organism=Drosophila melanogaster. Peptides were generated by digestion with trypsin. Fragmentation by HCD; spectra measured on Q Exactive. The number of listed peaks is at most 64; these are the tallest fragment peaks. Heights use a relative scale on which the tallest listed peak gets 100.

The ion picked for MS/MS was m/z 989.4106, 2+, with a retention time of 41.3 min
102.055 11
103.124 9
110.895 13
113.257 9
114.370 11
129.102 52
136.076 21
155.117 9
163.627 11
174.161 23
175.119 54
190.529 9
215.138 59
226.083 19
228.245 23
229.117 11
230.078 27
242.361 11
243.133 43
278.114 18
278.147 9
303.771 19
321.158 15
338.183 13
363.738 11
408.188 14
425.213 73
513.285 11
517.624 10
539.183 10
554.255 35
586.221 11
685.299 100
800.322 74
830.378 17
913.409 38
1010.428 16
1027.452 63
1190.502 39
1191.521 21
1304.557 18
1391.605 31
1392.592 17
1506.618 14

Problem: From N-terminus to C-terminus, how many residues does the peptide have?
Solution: Residue count: 16.

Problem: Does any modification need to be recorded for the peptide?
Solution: No reportable modification.

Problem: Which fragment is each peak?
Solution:
175.119 y1
338.183 y2
425.213 y3
554.255 y4
685.299 y5
800.322 y6
913.409 y7
1027.452 y8
1190.502 y9
1304.557 y10
1391.605 y11
1506.618 y12
243.133 b2
321.158 y2-NH3
408.188 y3-NH3
1010.428 y8-NH3
215.138 a2
229.117 internal-ID
230.078 internal-ND
278.114 internal-NY
102.055 imm E
136.076 imm Y

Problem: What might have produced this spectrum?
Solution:
* LENDDSNYNIDMESYR, probability 0.99

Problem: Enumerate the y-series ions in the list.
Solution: y1, y2, y3, y4, y5, y6, y7, y8, y9, y10, y11 and y12.

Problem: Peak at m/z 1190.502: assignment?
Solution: Peak at m/z 1190.502, assigned y9: the last 9 residues (YNIDMESYR), charge 1+.

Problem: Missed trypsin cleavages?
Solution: Missed cleavages: none.

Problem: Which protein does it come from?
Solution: Bent, isoform F (bt, D1YSG0), residues 4131 to 4146.